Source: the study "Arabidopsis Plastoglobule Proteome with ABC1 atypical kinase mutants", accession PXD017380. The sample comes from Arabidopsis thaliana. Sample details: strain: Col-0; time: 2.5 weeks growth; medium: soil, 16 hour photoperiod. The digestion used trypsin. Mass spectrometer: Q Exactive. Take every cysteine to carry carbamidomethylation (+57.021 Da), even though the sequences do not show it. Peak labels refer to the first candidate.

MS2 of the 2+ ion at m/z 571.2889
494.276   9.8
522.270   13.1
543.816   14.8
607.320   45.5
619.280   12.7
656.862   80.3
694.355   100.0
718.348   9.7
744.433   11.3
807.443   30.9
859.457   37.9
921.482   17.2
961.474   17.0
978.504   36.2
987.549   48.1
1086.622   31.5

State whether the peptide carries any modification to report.
No modification to report.

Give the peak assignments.
607.320 y5, 694.355 y6 +S, 807.443 y7 +L, 921.482 y8 +N, 978.504 y9 +G, 961.474 y9-17

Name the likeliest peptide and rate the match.
YGNLSGFVER (secure, 99%)

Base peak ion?
m/z 694.355 is labelled y6, which refers to the last 6 residues (SGFVER), charge 1+.

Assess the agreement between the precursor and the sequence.
The theoretical m/z is 571.2855, which gives an error of +6.0 ppm.

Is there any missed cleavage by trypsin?
None.